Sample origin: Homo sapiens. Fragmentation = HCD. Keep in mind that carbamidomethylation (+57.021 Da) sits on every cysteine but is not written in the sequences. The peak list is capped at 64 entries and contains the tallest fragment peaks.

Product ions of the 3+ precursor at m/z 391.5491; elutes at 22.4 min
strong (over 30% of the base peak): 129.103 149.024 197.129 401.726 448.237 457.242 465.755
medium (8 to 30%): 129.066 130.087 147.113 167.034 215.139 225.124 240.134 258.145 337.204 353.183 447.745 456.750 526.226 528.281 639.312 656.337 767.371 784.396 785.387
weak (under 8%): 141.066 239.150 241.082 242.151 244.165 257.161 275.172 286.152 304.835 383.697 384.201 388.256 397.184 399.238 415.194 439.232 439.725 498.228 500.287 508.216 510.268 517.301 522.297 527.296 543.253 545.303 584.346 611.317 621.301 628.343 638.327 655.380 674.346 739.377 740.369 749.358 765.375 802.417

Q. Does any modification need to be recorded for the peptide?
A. Yes, it is modified: deamidation on Q4.

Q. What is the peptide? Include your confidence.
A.
1. ELQQ[Deamidated]RELQK (0.99)

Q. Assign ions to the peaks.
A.
- 129.10: y1-H2O
- 130.09: y1-NH3
- 147.11: y1
- 215.14: a2
- 225.12: b2-H2O
- 242.15: internal-LQ
- 257.16: y2-H2O
- 258.15: y2-NH3
- 275.17: y2
- 286.15: internal-Q[Deamidated]R
- 337.20: y5++
- 353.18: b3-H2O
- 388.26: y3
- 397.18: internal-Q[Deamidated]RE-H2O
- 399.24: internal-REL
- 401.73: y6++
- 415.19: internal-Q[Deamidated]RE
- 456.75: y7-H2O++
- 457.24: y7-NH3++
- 465.76: y7++
- 517.30: y4
- 522.30: y8++
- 527.30: internal-LQQ[Deamidated]R
- 528.28: internal-Q[Deamidated]REL
- 543.25: internal-QQ[Deamidated]RE
- 628.34: a5
- 638.33: b5-H2O
- 639.31: b5-NH3
- 656.34: b5
- 767.37: b6-H2O
- 785.39: b6

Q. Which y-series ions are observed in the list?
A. y1, y2, y3, y4, y5, y6, y7 and y8.

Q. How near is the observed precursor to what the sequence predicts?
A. Calculated m/z: 391.5472; error: +4.9 ppm.

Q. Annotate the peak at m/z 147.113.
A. m/z 147.113 corresponds to y1, i.e. the last residue (K), charge 1+.

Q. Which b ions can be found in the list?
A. b5 and b6.